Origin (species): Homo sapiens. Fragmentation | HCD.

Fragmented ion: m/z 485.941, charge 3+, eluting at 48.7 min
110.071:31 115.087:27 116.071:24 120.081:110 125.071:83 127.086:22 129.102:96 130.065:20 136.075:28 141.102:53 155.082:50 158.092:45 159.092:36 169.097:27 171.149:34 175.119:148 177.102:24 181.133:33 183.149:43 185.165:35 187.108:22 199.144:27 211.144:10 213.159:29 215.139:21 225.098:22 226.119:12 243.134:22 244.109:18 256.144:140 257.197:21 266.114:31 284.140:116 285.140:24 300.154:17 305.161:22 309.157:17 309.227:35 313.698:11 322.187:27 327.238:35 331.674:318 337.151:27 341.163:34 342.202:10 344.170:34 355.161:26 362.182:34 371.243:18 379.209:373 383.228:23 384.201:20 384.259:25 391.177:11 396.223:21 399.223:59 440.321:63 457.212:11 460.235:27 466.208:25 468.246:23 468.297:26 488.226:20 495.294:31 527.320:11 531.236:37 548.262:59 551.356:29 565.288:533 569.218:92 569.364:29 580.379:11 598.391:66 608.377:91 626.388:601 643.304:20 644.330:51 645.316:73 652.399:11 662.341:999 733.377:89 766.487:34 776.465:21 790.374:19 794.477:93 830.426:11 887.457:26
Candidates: {"KVVLEGPAPWGFR": "99%"}
PTMs: none
Calculated mass: 1454.8034 Da
Matched intensity: 81%
Cleavages seen: 10 of 12
Source protein: PDZ and LIM domain protein 7 (PDLIM7, Q9NR12)
Taxon: Homo sapiens
Measured neutral mass: 1454.801 Da
Order taken from the database: K1-V3
Matched peaks:
175.119: y1
322.187: y2
379.209: y3
565.288: y4
662.341: y5
331.674: y5++
733.377: y6
830.426: y7
887.457: y8
327.238: b3
440.321: b4
569.364: b5
626.388: b6
313.698: b6++
794.477: b8
158.092: y1-NH3
305.161: y2-NH3
362.182: y3-NH3
548.262: y4-NH3
645.316: y5-NH3
211.144: b2-NH3
309.227: b3-H2O
551.356: b5-H2O
608.377: b6-H2O
776.465: b8-H2O
598.391: a6
766.487: a8
127.086: int(GP-CO)
141.102: int(PA-CO)
155.082: int(GP)
169.097: int(PA)
171.149: int(VV-CO)
185.165: int(VL-CO)
199.144: int(VV)
213.159: int(VL)
215.139: int(LE-CO)
226.119: int(GPA)
243.134: int(LE)
244.109: int(WG)
256.144: int(PW-CO)
284.140: int(PW)
300.154: int(LEG)
341.163: int(PWG)
342.202: int(VLE)
355.161: int(EGPA)
391.177: int(WGF)
399.223: int(VLEG)
488.226: int(PWGF)
120.081: imm(F)
159.092: imm(W)